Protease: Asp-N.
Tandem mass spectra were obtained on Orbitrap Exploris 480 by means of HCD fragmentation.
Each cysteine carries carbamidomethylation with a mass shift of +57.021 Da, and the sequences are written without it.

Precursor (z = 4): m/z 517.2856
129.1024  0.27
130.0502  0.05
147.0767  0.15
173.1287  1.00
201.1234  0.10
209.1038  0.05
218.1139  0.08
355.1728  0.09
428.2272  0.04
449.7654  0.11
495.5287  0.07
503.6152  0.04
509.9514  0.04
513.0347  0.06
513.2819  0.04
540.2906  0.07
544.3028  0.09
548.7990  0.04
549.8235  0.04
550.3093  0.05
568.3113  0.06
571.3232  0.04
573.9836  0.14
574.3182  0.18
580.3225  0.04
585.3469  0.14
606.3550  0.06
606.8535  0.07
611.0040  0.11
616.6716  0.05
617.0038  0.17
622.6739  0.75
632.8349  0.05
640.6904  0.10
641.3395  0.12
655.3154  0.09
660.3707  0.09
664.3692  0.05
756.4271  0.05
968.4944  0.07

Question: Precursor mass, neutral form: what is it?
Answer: With 1.00728 as the proton mass, (m/z − 1.00728) × 4 = 2065.113 Da.

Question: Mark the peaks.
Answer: 130.0502: y1-NH3 | 147.0767: y1 | 173.1287: a2 | 201.1234: b2 | 209.1038: internal HA | 218.1139: y2 | 355.1728: y3 | 495.5287: y21^4 | 513.0347: parent-NH3^4 | 513.2819: parent-NH3^4 M+1 | 540.2906: y5 | 548.7990: y11^2 | 549.8235: b12^2 | 571.3232: b19^3 | 606.8535: b14^2 | 617.0038: b20^3 | 622.6739: y20^3 | 640.6904: b21^3 | 641.3395: y14^2 | 655.3154: y6 | 660.3707: y21^3 | 968.4944: y10

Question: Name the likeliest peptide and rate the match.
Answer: SLGARATKGGAKGGAKDGKHAQ
Posterior probability: 99%